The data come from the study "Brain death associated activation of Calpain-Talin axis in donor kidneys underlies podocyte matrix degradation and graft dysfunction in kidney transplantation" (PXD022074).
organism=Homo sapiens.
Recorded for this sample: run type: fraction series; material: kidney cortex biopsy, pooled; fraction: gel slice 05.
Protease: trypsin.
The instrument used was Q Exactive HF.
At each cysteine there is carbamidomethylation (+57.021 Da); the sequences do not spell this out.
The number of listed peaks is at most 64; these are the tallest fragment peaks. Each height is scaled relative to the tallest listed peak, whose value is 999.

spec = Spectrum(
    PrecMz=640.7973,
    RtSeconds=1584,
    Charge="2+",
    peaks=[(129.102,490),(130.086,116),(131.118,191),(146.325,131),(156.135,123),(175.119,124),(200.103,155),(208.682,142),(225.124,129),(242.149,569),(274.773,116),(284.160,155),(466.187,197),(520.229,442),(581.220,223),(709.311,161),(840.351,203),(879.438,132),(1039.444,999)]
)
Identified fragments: 175.119 [y1 +R], 466.187 [y3 +CM], 581.220 [y4 +D], 709.311 [y5 +K], 840.351 [y6 +M], 1039.444 [y8 +AQ], 520.229 [y8^2], 242.149 [b2 +LQ], 225.124 [b2-17], 200.103 [int QA]
Possible peptides:
#1 LQAQMKDCMR	99%
Elemental formula: C50H89N17O16S3
Mass error: -2.7 ppm
Order taken from the database: L1-Q2, A3-Q4, C8-M9